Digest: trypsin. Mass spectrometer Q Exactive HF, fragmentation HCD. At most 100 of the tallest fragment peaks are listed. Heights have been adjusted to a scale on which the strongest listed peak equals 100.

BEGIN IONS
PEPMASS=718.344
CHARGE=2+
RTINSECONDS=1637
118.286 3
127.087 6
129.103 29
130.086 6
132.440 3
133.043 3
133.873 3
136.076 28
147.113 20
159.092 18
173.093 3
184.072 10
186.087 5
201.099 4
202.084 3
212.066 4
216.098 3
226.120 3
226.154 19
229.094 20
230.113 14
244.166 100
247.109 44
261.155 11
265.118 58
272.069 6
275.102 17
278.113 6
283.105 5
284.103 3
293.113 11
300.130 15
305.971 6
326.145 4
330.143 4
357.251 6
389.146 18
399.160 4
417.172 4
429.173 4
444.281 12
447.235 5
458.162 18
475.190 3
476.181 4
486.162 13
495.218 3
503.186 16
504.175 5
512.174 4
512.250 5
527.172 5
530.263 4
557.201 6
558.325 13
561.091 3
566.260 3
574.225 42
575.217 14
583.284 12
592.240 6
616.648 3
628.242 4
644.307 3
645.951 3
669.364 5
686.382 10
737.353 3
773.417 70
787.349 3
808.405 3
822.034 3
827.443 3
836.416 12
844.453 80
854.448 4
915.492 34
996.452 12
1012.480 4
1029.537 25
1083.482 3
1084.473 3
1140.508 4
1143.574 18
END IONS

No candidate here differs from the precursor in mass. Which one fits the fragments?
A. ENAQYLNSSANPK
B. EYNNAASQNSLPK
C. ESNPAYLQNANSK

B
For the b and y ions, the match counts are 2 for A, 13 for B and 1 for C.

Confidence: 99%
Labelled peaks:
m/z 244.166: y(2)
m/z 844.453: y(8)
m/z 773.417: y(7)
m/z 265.118: a(2)
m/z 574.225: b(5)-H2O
m/z 915.492: y(9)
m/z 129.103: y(1)-H2O
m/z 136.076: imm. Y
m/z 1029.537: y(10)
m/z 229.094: internal-NN
m/z 147.113: y(1)
m/z 226.154: y(2)-H2O
m/z 389.146: b(3)-H2O
m/z 1143.574: y(11)
m/z 275.102: b(2)-H2O
m/z 503.186: b(4)-H2O
m/z 300.130: internal-NNA
m/z 575.217: b(5)-NH3
m/z 230.113: internal-AAS
m/z 558.325: y(5)
m/z 444.281: y(4)
m/z 293.113: b(2)
m/z 686.382: y(6)
m/z 184.072: internal-NS-H2O
m/z 278.113: internal-YN
m/z 357.251: y(3)
m/z 592.240: b(5)
m/z 130.086: y(1)-NH3
m/z 504.175: b(4)-NH3
m/z 669.364: y(6)-NH3
m/z 186.087: internal-NA
m/z 417.172: internal-SQNS
m/z 330.143: internal-SQN
m/z 201.099: internal-NN-CO
m/z 216.098: internal-SQ
m/z 202.084: internal-NS